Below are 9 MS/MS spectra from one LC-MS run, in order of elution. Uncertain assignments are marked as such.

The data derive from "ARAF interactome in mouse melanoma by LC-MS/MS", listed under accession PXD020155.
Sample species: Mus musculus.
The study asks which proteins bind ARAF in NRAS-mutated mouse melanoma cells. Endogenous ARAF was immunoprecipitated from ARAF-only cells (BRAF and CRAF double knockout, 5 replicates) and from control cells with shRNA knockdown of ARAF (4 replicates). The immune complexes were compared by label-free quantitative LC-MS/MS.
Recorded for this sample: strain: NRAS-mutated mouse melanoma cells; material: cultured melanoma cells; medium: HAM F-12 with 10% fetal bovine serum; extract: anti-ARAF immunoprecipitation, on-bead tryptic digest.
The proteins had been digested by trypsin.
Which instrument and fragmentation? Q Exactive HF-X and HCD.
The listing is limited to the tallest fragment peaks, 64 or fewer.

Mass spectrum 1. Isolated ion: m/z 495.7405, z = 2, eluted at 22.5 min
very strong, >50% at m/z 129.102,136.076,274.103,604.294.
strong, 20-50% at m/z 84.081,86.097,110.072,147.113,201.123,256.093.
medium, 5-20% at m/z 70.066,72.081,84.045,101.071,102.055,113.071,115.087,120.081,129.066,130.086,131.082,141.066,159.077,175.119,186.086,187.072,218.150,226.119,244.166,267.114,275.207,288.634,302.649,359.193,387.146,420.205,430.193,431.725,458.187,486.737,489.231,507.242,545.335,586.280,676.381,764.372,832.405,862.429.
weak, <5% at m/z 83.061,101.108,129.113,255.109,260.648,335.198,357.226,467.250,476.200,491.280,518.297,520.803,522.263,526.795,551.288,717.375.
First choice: ASDIPSSDAK (high, 99%)
Matched intensity: 66%; Bonds covered: 7 of 9
Fragment matches: 147.11: y1 | 218.15: y2 | 420.21: y4 | 507.24: y5 | 604.29: y6 | 302.65: y6^2 | 717.38: y7 | 359.19: y7^2 | 832.41: y8 | 159.08: b2 | 274.10: b3 | 129.10: y1-H2O | 130.09: y1-NH3 | 201.12: y2-NH3 | 489.23: y5-H2O | 586.28: y6-H2O | 141.07: b2-H2O | 256.09: b3-H2O | 131.08: a2 | 486.74: parent-H2O^2 | 187.07: int(DA) | 458.19: int(PSSDA) | 70.07: P immonium | 84.08: K-NH3 immonium | 86.10: L/I immonium | 101.11: K immonium

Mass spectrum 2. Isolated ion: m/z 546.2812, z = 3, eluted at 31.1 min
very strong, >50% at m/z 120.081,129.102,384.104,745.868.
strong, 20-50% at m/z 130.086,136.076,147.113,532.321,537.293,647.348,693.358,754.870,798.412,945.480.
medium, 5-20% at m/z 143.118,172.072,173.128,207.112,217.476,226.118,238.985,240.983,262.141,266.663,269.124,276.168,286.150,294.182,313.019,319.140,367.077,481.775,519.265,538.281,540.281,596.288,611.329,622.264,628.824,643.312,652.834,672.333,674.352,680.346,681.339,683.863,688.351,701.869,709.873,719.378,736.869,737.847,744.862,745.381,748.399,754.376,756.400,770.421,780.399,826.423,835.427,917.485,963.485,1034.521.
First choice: FSEGERVRTELADK (fairly high, 90%)
Matched intensity: 43%; Bonds covered: 6 of 13
Fragment matches: 147.11: y1 | 262.14: y2 | 701.87: y12^2 | 745.38: y13^2 | 596.29: b10^2 | 652.83: b11^2 | 688.35: b12^2 | 745.87: b13^2 | 129.10: y1-H2O | 130.09: y1-NH3 | 628.82: y11-NH3^2 | 693.36: y12-NH3^2 | 736.87: b13-H2O^2 | 207.11: a2 | 540.28: parent-H2O^3 | 120.08: F immonium
Probable second peptide in the scan: NGFTLHRNPIAQSTDGARTK (4+), giving 172.07: b2 | 319.14: b3 | 532.32: y5 | 647.35: y6 | 748.40: y7 | 835.43: y8 | 963.49: y9 | 1034.52: y10

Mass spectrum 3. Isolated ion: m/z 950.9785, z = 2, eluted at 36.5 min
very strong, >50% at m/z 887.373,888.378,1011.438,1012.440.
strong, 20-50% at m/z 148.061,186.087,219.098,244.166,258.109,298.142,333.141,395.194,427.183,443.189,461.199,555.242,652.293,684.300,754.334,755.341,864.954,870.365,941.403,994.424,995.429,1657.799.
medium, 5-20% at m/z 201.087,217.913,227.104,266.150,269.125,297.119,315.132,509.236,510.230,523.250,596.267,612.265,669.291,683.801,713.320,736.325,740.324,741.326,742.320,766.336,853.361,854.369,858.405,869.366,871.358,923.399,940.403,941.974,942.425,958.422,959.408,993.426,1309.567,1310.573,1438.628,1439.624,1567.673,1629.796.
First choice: GDGVGSTRQPPSQGLGYPK (low, 60%)
Fragment matches: 244.17: y2 | 864.95: y17^2 | 858.41: b9 | 1657.80: b17 | 713.32: b8-NH3 | 1629.80: a17 | 941.97: parent-H2O^2
Probable second peptide in the scan: AADPPAENSSAPEAEQGGAE (2+), giving 148.06: y1 | 219.10: y2 | 258.11: b3 | 333.14: y4 | 461.20: y5 | 523.25: b6 | 652.29: b7 | 766.34: b8 | 887.37: y9 | 940.40: b10 | 1011.44: b11

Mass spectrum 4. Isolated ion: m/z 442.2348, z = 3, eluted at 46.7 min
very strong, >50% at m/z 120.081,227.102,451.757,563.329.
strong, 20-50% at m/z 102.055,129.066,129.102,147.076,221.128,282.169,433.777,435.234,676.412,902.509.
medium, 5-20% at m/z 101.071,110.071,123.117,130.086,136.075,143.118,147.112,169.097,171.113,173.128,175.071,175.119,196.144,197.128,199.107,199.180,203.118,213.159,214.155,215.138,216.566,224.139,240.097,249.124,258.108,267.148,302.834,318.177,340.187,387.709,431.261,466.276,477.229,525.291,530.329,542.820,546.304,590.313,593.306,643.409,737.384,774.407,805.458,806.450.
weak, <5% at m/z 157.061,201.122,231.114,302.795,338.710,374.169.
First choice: SSTFPELPYRK (high, 99%)
Matched intensity: 67%; Bonds covered: 8 of 10
Fragment matches: 147.11: y1 | 466.28: y3 | 563.33: y4 | 282.17: y4^2 | 676.41: y5 | 338.71: y5^2 | 805.46: y6 | 902.51: y7 | 451.76: y7^2 | 525.29: y8^2 | 175.07: b2 | 129.10: y1-H2O | 130.09: y1-NH3 | 546.30: y4-NH3 | 157.06: b2-H2O | 258.11: b3-H2O | 147.08: a2 | 199.11: int(PE-CO) | 221.13: int(TF-CO) | 227.10: int(PE) | 231.11: int(TF-H2O) | 249.12: int(TF) | 340.19: int(PEL) | 374.17: int(FPE) | 102.06: E immonium | 120.08: F immonium | 136.08: Y immonium

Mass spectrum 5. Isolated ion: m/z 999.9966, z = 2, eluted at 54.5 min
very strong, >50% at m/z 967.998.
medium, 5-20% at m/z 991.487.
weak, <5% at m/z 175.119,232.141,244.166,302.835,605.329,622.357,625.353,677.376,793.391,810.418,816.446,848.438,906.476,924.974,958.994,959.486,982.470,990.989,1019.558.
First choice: SSEM(+15.99)GIENVILGMPHRGR (fairly high, 90%)
Matched intensity: 90%; Bonds covered: 6 of 17
Fragment matches: 175.12: y1 | 232.14: y2 | 622.36: y5 | 810.42: y7 | 625.35: y11^2 | 848.44: y15^2 | 605.33: y5-NH3 | 793.39: y7-NH3 | 906.48: y8-NH3 | 1019.56: y9-NH3 | 816.45: y15-CH4SO^2 | 968.00: parent-CH4SO^2 | 990.99: parent-H2O^2 | 991.49: parent-NH3^2

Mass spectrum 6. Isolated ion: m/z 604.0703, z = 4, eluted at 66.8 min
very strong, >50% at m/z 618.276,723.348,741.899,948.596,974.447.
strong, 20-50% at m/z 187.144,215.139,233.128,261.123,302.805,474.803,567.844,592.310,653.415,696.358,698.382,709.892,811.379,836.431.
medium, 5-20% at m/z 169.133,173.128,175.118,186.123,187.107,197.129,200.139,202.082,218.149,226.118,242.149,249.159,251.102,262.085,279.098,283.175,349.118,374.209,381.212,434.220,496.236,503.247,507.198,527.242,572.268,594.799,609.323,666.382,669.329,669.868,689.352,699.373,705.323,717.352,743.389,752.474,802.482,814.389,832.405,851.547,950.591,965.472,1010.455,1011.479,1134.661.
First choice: LTPYLEDVSGGM(+15.99)WPVVHIQKK (high, 99%)
Matched intensity: 47%; Bonds covered: 11 of 20
Fragment matches: 653.42: y5 | 752.47: y6 | 851.55: y7 | 948.60: y8 | 474.80: y8^2 | 1134.66: y9 | 567.84: y9^2 | 669.87: y11^2 | 698.38: y12^2 | 741.90: y13^2 | 609.32: y16^3 | 215.14: b2 | 832.41: b7 | 666.38: y12-CH4SO^2 | 197.13: b2-H2O | 699.37: b6-H2O | 814.39: b7-H2O | 187.14: a2 | 202.08: int(SGG) | 262.09: int(GGM(+15.99)) | 349.12: int(SGGM(+15.99)) | 374.21: int(PYL) | 503.25: int(PYLE) | 618.28: int(PYLED)

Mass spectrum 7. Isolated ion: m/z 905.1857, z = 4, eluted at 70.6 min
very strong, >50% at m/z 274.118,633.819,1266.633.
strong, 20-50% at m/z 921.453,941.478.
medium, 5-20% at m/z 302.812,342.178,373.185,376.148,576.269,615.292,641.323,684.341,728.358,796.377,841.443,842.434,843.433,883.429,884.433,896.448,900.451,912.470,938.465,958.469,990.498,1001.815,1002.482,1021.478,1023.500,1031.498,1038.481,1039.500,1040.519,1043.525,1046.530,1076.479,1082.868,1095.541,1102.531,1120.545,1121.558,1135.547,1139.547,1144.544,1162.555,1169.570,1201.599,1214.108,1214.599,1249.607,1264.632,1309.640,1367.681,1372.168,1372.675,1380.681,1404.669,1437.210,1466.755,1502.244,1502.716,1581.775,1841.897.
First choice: SWVNQMESQTGEASKLPYDVTPEQALSHEEVK (high, 99%)
Matched intensity: 64%; Bonds covered: 18 of 31
Fragment matches: 641.32: y5 | 728.36: y6 | 841.44: y7 | 912.47: y8 | 1040.52: y9 | 1169.57: y10 | 1266.63: y11 | 633.82: y11^2 | 1367.68: y12 | 684.34: y12^2 | 1466.76: y13 | 1581.78: y14 | 1841.90: y16 | 921.45: y16^2 | 1214.11: y22^2 | 1264.63: y23^2 | 843.43: y23^3 | 1372.17: y25^2 | 1502.24: y27^2 | 1001.82: y27^3 | 883.43: y31^4 | 274.12: b2 | 373.19: b3 | 615.29: b5 | 1076.48: b19^2 | 1023.50: y9-NH3 | 1249.61: y11-NH3 | 342.18: int(VNQ) | 376.15: int(PYD) | 576.27: int(PYDVT) | 1214.60: y22^2 isotope | 1372.68: y25^2 isotope

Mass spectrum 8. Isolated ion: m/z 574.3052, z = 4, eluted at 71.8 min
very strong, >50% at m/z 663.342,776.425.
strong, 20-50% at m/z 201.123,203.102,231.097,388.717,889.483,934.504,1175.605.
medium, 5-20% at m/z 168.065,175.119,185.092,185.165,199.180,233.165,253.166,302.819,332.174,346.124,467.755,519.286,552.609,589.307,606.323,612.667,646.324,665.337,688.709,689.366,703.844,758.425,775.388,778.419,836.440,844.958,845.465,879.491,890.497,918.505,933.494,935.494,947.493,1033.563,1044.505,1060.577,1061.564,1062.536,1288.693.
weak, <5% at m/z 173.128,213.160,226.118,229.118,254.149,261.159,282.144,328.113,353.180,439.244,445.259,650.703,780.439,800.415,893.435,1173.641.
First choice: TEDLFENRLSSLIIGSSKER (high, 99%)
Matched intensity: 54%; Bonds covered: 10 of 19
Fragment matches: 175.12: y1 | 519.29: y4 | 606.32: y5 | 663.34: y6 | 332.17: y6^2 | 776.43: y7 | 388.72: y7^2 | 445.26: y8^2 | 780.44: y14^2 | 918.51: y16^2 | 612.67: y16^3 | 688.71: y18^3 | 231.10: b2 | 346.12: b3 | 328.11: b3-H2O | 836.44: b15-NH3^2 | 203.10: a2 | 173.13: int(LS-CO) | 201.12: int(LS) | 229.12: int(DL) | 233.17: int(LF-CO) | 261.16: int(LF)

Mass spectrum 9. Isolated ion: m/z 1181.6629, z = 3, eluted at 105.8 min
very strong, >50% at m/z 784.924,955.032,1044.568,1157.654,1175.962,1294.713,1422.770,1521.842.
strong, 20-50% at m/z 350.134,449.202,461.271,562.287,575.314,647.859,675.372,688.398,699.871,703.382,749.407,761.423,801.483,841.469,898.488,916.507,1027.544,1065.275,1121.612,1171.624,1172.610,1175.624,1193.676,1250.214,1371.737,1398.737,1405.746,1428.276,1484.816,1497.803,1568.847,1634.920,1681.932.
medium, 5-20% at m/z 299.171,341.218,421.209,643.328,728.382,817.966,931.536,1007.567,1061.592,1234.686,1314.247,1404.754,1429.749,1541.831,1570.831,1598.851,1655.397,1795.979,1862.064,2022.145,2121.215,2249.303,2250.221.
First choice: YADVIIPRGADNLVAINLIVQHIQDILNGGLSK (high, 99%)
Matched intensity: 82%; Bonds covered: 23 of 32
Fragment matches: 461.27: y5 | 575.31: y6 | 688.40: y7 | 801.48: y8 | 916.51: y9 | 1044.57: y10 | 1157.65: y11 | 1294.71: y12 | 647.86: y12^2 | 1422.77: y13 | 1521.84: y14 | 761.42: y14^2 | 1634.92: y15 | 817.97: y15^2 | 1862.06: y17 | 931.54: y17^2 | 350.13: b3 | 449.20: b4 | 562.29: b5 | 675.37: b6 | 1171.62: b11 | 643.33: b12^2 | 1398.74: b13 | 699.87: b13^2 | 1497.80: b14 | 749.41: b14^2 | 1568.85: b15 | 784.92: b15^2 | 1681.93: b16 | 841.47: b16^2 | 1795.98: b17 | 898.49: b17^2 | 955.03: b18^2 | 2022.15: b19 | 2121.22: b20 | 1193.68: b22^2 | 1250.21: b23^2 | 1314.25: b24^2 | 1371.74: b25^2 | 1428.28: b26^2 | 1484.82: b27^2 | 1655.40: b31^2 | 1027.54: y10-NH3 | 1404.75: y13-H2O | 1405.75: y13-NH3 | 703.38: y13-NH3^2 | 421.21: a4 | 299.17: int(AIN) | 341.22: int(INL)